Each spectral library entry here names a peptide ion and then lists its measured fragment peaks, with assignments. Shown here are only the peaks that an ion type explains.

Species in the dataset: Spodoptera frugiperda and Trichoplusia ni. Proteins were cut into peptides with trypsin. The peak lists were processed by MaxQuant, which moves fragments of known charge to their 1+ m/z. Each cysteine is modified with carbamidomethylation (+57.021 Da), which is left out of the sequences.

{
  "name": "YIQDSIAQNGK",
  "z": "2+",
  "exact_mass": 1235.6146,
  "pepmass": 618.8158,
  "peak_mz": [136.076, 249.160, 277.156, 318.177, 446.235, 471.733, 472.235, 517.276, 717.390, 832.421, 943.452, 960.477],
  "abundance": [523, 836, 241, 123, 95, 101, 150, 569, 258, 724, 536, 999],
  "ann": ["Imm-Y", "a(2)", "b(2)", "y(3)", "y(4)", "y(9)-18^2", "y(9)-17^2", "y(5)", "y(7)", "y(8)", "y(9)-17", "y(9)"]
}
Probability: 99%

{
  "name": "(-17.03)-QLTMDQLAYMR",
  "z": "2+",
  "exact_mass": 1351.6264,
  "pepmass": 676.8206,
  "peak_mz": [136.076, 175.119, 197.129, 205.101, 233.096, 244.093, 247.075, 298.176, 306.159, 308.160, 326.171, 348.122, 375.133, 469.223, 540.262, 572.240, 653.344, 700.297, 764.378, 781.408, 896.429, 1027.472],
  "abundance": [55, 226, 40, 137, 70, 33, 50, 42, 273, 57, 501, 175, 55, 536, 778, 135, 558, 66, 165, 609, 999, 133],
  "ann": ["Imm-Y", "y(1)", "a(2)", "TM-28 internal", "TM internal", "DQ internal", "MD internal", "a(3)", "y(2)", "b(3)-18", "b(3)", "TMD internal", "MDQ internal", "y(3)", "y(4)", "b(5)", "y(5)", "b(6)", "y(6)-17", "y(6)", "y(7)", "y(8)"]
}
Probability: 99%

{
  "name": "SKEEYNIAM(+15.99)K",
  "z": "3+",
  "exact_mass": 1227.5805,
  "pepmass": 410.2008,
  "peak_mz": [129.103, 130.087, 136.076, 147.113, 216.135, 230.150, 294.150, 301.188, 327.167, 345.179, 365.185, 414.268, 474.219],
  "abundance": [999, 67, 971, 261, 210, 210, 328, 467, 204, 184, 807, 153, 297],
  "ann": ["y(1)-18", "y(1)-17", "Imm-Y", "y(1)", "b(2)", "y(2)-64", "y(2)", "y(3)-64", "b(3)-18", "b(3)", "y(3)", "y(4)-64", "b(4)"]
}
Probability: 99%

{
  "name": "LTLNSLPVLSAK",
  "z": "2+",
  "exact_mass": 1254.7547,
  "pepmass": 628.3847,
  "peak_mz": [129.102, 147.113, 187.144, 197.129, 200.140, 202.082, 215.139, 218.151, 228.135, 297.156, 305.183, 310.213, 315.166, 329.183, 397.244, 400.255, 418.266, 455.772, 468.284, 511.283, 529.300, 596.376, 614.388, 624.375, 727.475, 796.495, 814.503, 910.537, 911.519, 928.547, 1023.618, 1024.604, 1041.629, 1125.649, 1142.675],
  "abundance": [32, 41, 352, 212, 39, 32, 324, 31, 96, 69, 146, 202, 78, 32, 76, 12, 138, 13, 15, 57, 28, 33, 999, 33, 216, 10, 482, 36, 119, 815, 25, 61, 499, 29, 113],
  "ann": ["y(1)-18", "y(1)", "a(2)", "b(2)-18", "y(2)-18", "NS internal", "b(2)", "y(2)", "LN internal", "LNS-18 internal", "y(3)", "b(3)-18", "LNS internal", "TLN internal", "SLPV internal", "y(4)-18", "y(4)", "y(9)-18^2", "PVLSA internal", "b(5)-18", "b(5)", "y(6)-18", "y(6)", "b(6)-18", "y(7)", "y(8)-18", "y(8)", "y(9)-18", "y(9)-17", "y(9)", "y(10)-18", "y(10)-17", "y(10)", "y(11)-17", "y(11)"]
}
Probability: 99%

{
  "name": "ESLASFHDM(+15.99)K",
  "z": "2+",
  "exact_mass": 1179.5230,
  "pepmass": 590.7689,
  "peak_mz": [129.102, 189.088, 199.071, 217.081, 230.150, 294.147, 312.156, 482.236, 693.297, 716.334, 780.336, 787.374, 851.367, 869.383],
  "abundance": [501, 213, 266, 253, 144, 630, 628, 171, 403, 757, 988, 595, 999, 482],
  "ann": ["y(1)-18", "a(2)", "b(2)-18", "b(2)", "y(2)-64", "y(2)", "b(3)-18", "y(4)-64", "y(5)", "y(6)-64", "y(6)", "y(7)-64", "y(7)", "b(8)-18"]
}
Probability: 99%

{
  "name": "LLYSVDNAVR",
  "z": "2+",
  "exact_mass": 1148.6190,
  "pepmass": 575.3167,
  "peak_mz": [136.076, 175.119, 199.181, 223.108, 227.175, 251.103, 345.221, 459.268, 673.358, 760.396, 923.459, 1036.551],
  "abundance": [211, 72, 379, 26, 181, 29, 20, 140, 187, 553, 999, 90],
  "ann": ["Imm-Y", "y(1)", "a(2)", "YS-28 internal", "b(2)", "YS internal", "y(3)", "y(4)", "y(6)", "y(7)", "y(8)", "y(9)"]
}
Probability: 99%